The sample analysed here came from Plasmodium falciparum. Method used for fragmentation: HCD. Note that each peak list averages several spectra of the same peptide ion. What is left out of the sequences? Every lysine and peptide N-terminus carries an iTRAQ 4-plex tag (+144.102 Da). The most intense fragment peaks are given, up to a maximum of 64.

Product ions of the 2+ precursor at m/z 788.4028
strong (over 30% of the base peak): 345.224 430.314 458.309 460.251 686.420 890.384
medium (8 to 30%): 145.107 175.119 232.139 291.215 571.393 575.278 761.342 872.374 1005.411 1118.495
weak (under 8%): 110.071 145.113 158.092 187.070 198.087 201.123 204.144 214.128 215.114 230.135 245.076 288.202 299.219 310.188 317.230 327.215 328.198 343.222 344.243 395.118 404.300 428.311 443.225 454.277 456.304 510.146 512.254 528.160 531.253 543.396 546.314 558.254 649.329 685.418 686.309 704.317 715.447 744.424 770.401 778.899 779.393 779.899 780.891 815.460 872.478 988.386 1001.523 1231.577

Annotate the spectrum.
intact tag = 145.107, y1-NH3 = 158.092, y1 = 175.119, int EG = 187.070, a1 = 204.144, y2-H2O = 214.128, y2-NH3 = 215.114, b1 = 232.139, int DE = 245.076, a2 = 317.230, b2-H2O = 327.215, y3-NH3 = 328.198, b2 = 345.224, a3 = 430.314, y4-NH3 = 443.225, b3 = 458.309, y4 = 460.251, a4 = 543.396, y5-NH3 = 558.254, b4 = 571.393, y5 = 575.278, y6-H2O = 686.309, b5 = 686.420, y6 = 704.317, y7 = 761.342, precursor-H2O(2+) = 779.393, precursor-H2O(2+) isotope = 779.899, b6 = 815.460, y8-H2O = 872.374, b7 = 872.478, y8 = 890.384, y9-NH3 = 988.386, b8 = 1001.523, y9 = 1005.411, y10 = 1118.495, b10 = 1231.577

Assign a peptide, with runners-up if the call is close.
SLIIDEGEDDLGR
Conf.: good

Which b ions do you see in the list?
b1, b2, b3, b4, b5, b6, b7, b8 and b10.